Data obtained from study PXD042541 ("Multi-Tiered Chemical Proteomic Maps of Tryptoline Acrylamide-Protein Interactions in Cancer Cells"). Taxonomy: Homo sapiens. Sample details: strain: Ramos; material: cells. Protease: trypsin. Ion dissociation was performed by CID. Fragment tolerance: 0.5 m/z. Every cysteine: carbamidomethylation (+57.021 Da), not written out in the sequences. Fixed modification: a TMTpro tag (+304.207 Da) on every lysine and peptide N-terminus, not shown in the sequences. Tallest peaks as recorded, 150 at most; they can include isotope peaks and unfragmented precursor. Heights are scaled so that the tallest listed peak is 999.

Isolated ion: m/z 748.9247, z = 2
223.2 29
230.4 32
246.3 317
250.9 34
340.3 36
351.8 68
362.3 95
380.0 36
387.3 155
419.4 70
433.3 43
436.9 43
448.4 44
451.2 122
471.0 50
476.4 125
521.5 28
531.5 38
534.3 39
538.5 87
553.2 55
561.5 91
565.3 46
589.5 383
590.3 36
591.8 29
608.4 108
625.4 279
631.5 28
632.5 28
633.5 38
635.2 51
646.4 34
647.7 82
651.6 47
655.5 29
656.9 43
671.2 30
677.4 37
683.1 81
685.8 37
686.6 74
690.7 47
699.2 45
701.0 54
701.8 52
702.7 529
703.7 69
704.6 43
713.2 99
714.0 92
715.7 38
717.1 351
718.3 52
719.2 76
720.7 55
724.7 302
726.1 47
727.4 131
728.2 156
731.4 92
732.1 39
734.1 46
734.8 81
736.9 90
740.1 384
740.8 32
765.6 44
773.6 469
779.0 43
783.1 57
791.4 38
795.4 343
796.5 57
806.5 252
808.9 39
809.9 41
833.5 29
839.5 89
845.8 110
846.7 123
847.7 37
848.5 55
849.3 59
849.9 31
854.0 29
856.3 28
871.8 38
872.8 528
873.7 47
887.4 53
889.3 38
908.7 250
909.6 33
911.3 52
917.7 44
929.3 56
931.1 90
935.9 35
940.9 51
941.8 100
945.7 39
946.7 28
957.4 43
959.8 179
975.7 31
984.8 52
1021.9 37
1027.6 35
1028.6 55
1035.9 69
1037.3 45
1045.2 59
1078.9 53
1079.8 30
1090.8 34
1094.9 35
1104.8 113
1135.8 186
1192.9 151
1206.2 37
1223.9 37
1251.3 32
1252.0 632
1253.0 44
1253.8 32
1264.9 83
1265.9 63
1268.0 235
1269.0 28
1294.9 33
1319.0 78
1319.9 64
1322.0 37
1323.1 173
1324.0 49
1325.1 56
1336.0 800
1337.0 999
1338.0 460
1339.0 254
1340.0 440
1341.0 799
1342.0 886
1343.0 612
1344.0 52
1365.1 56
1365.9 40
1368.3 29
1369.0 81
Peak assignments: 246.3: y2 +AR, 538.5: y4 +YE, 625.4: y5 +S, 724.7: y6 +V, 795.4: y7 +A, 908.7: y8 +I, 1135.8: y11 +GGI, 362.3: b1 +G, 419.4: b2 +G, 476.4: b3 +G, 589.5: b4 +I, 702.7: b5 +I, 773.6: b6 +A, 872.8: b7 +V, 959.8: b8 +S, 1252.0: b10 +YE, 1323.1: b11 +A, 521.5: y4-NH3, 608.4: y5-NH3, 941.8: b8-H2O, 1104.8: b9-H2O, 561.5: a4, 740.1: prec-H2O++, 590.3: b4 isotope, 703.7: b5 isotope, 796.5: y7 isotope, 873.7: b7 isotope, 909.6: y8 isotope, 1253.0: b10 isotope, 1324.0: b11 isotope
Interpretation: GGGIIAVSYEAR
Confidence in the match: 0.99
Modified residues: only the fixed ones | Molecular formula: C60[13C]7H110N16[15N]2O20 | Calculated monoisotopic mass: 1495.8319 Da | Cleavages seen: 10 of 11 | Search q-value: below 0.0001 | Source protein: DNA polymerase eta (POLH, Q9Y253) | Protein's organism: Homo sapiens